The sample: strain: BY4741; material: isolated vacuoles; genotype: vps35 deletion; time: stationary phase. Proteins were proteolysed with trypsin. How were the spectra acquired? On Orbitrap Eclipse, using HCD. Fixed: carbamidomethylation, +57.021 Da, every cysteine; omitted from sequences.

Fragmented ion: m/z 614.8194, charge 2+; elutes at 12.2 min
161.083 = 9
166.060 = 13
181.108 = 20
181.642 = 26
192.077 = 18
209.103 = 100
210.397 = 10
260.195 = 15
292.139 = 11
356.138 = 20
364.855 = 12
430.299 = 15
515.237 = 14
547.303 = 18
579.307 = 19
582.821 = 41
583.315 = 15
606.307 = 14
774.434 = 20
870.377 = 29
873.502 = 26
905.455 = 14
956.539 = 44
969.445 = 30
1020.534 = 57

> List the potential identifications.
AHM(ox)VNTEAVIK
Confidence: 0.99
Competing matches: none

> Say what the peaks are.
209.103 [b2]; 1020.534 [y9]; 956.539 [y9-CH4SO]; 582.821 [p-CH4SO^2]; 969.445 [b9]; 870.377 [b8]; 873.502 [y8]; 774.434 [y7]; 181.108 [a2]; 356.138 [b3]; 579.307 [y10^2]; 547.303 [y10-CH4SO^2]; 260.195 [y2]; 430.299 [y4]; 606.307 [p-NH3^2]; 292.139 [b3-CH4SO]